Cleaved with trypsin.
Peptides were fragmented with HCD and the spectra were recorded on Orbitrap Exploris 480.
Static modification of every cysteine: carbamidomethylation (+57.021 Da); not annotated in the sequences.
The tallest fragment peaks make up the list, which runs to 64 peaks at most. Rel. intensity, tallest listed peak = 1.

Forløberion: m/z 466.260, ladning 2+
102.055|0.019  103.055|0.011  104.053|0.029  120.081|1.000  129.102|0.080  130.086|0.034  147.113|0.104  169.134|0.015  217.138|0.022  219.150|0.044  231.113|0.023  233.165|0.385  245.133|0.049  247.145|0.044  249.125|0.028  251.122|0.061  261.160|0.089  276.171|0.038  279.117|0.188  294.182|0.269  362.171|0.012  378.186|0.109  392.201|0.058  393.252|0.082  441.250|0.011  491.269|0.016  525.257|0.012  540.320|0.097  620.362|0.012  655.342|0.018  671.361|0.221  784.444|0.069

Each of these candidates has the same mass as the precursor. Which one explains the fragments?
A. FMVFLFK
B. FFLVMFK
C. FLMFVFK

C. Matched b and y ion counts: 6 for A, 3 for B and 8 for C.

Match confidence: 99%
Identified fragments: immonium M (104.05), immonium F (120.08), y1-18 (129.10), y1-17 (130.09), y1 (147.11), internal LM-28 (217.14), internal FV-28 (219.15), a2 (233.17), internal LM (245.13), internal FV (247.15), internal MF-28 (251.12), b2 (261.16), y2-18 (276.17), internal MF (279.12), y2 (294.18), internal MFV (378.19), b3 (392.20), y3 (393.25), internal LMFV (491.27), internal MFVF (525.26), y4 (540.32), y5 (671.36), y6 (784.44)